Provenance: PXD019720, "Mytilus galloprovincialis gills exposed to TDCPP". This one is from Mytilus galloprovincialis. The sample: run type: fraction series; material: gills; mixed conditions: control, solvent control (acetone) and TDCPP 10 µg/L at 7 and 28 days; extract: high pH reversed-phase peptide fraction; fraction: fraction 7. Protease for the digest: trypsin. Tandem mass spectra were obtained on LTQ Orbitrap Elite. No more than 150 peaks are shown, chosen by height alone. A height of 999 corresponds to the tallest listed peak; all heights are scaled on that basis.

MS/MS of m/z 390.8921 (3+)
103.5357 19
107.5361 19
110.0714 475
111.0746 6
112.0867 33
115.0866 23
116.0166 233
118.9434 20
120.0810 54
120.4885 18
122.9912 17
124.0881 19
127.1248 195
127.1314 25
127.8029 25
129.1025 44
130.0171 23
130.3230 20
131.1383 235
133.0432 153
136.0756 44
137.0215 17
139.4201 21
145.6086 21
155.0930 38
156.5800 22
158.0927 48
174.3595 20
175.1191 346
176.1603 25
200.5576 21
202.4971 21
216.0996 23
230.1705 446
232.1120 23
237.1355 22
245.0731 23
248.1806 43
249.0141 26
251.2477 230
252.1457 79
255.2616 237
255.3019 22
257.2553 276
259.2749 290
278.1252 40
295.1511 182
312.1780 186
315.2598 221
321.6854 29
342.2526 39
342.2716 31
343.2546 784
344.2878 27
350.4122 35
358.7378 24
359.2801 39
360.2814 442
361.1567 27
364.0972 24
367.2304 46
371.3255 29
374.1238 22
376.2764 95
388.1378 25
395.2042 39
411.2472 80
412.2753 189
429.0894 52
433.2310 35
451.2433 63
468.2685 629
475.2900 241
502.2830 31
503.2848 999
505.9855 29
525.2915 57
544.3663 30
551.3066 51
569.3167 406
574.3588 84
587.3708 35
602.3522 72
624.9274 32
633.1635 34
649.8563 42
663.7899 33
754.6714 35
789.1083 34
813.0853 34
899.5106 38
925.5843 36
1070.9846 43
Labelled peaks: 110.0714 is immonium H, 111.0746 is immonium H M+1, 112.0867 is immonium R-NH3, 127.1248 is tag reporter, 127.1314 is tag reporter, 131.1383 is tag reporter, 133.0432 is immonium C(cam), 158.0927 is y1-NH3, 175.1191 is y1, 230.1705 is tag ion, 237.1355 is int(VH), 295.1511 is y2-NH3, 312.1780 is y2, 315.2598 is a1, 343.2546 is b1, 361.1567 is int(C[+57.0215]VT), 395.2042 is int(TGVH), 411.2472 is y3, 451.2433 is y4-NH3, 468.2685 is y4, 475.2900 is a2, 503.2848 is b2, 551.3066 is y5-H2O, 569.3167 is y5, 574.3588 is a3, 602.3522 is b3
ID: [+229.1629]-LC[+57.0215]VTGVHR [confident, 99%]
Mods: a TMT 6/10/11-plex tag on the N-terminus and carbamidomethylation on C2
Elemental formula: C47[13C]4H88N15[15N]O13S
Theoretical neutral mass: 1169.6542 Da
Mass error: +0.2 ppm
Intensity explained: 61%
Cleavages seen: 7 of 7
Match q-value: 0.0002
Protein: B box-type domain-containing protein (MGAL_10B025776, A0A8B6DZG7)
Position in protein: 44-51
Species: Mytilus galloprovincialis
Observed mass: 1169.654 Da